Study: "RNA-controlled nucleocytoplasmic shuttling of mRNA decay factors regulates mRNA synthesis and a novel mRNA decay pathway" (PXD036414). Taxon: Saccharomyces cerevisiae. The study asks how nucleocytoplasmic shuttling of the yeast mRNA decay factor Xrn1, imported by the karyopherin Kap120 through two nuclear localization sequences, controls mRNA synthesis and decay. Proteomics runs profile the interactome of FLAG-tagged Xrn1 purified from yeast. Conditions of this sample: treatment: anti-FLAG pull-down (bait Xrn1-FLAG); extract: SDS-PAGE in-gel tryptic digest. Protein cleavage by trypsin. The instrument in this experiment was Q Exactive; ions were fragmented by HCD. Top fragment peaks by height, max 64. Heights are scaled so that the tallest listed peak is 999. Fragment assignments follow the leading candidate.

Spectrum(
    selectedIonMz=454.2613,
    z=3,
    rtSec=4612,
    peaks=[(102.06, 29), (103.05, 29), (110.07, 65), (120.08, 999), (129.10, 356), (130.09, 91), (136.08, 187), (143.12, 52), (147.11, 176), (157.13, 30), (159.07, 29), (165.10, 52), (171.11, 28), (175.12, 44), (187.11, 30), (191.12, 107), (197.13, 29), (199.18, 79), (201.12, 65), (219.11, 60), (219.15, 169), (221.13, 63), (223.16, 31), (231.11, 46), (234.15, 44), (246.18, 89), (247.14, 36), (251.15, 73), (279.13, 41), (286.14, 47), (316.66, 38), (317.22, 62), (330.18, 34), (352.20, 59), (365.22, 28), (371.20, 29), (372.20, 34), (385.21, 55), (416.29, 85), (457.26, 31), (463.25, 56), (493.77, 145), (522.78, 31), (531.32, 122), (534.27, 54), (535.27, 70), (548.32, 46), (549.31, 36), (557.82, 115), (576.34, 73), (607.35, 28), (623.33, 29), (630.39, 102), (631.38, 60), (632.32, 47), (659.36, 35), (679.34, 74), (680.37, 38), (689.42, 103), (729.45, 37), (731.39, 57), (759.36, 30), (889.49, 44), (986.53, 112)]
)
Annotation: y1 at 147.11, y2 at 246.18, y3 at 317.22, y4 at 416.29, y5 at 531.32, y6 at 630.39, y7 at 729.45, y7^2+ at 365.22, y8 at 889.49, y9 at 986.53, y9^2+ at 493.77, y10^2+ at 557.82, y11^2+ at 607.35, b2 at 247.14, b5 at 632.32, b5^2+ at 316.66, b6 at 731.39, b9^2+ at 522.78, y1-H2O at 129.10, y1-NH3 at 130.09, y10-NH3^2+ at 549.31, a2 at 219.15, int VA-CO at 143.12, int VA at 171.11, int DVA at 286.14, int VDVA at 385.21, imm(F) at 120.08
Hits:
1) FVKPC[Carbamidomethyl]VVDVAVK: 99%
Mods: carbamidomethylation on C5; Formula: C63H105N15O16S; Calculated monoisotopic mass: 1359.7584 Da; Share of listed intensity explained: 62%; Cleavages seen: 11 of 11; From protein: C-22 sterol desaturase ERG5 (ERG5, P54781); Location: 133-144; Organism: Saccharomyces cerevisiae; Order not shown by the fragments: none